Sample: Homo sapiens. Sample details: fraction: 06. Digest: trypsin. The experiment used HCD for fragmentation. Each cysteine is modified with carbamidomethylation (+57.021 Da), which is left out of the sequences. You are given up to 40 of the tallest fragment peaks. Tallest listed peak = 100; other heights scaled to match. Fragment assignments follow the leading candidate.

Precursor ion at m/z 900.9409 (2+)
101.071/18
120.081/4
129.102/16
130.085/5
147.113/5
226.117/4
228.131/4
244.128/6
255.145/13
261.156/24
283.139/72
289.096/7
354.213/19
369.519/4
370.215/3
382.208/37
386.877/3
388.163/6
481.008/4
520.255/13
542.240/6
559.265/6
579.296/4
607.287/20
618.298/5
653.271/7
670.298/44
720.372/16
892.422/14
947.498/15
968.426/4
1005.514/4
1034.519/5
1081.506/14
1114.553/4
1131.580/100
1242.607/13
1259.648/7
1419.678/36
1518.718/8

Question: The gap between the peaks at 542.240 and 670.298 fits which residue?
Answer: The distance between the peaks is 128.058, which fits the residue mass of glutamine (Q), 128.059.

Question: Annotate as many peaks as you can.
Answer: [(147.113, "y(1) +K"), (261.156, "y(2) +N"), (520.255, "y(4) +CV"), (607.287, "y(5) +S"), (720.372, "y(6) +L"), (947.498, "y(9) +GGI"), (1131.580, "y(11) +PS"), (1259.648, "y(12) +Q"), (1419.678, "y(13) +C"), (283.139, "b(3) +PGQ"), (382.208, "b(4) +V"), (542.240, "b(5) +C"), (670.298, "b(6) +Q"), (968.426, "b(10)"), (1081.506, "b(11) +I"), (129.102, "y(1)-18"), (130.085, "y(1)-17"), (244.128, "y(2)-17"), (1114.553, "y(11)-17"), (1242.607, "y(12)-17"), (653.271, "b(6)-17"), (255.145, "a(3)"), (354.213, "a(4)"), (892.422, "precursor-17^2"), (226.117, "int QP"), (289.096, "int CQ"), (388.163, "int QVC"), (101.071, "imm(Q)")]

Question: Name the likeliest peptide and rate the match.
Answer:
1. PGQVCQPSGGILSCVNK: very high, 99%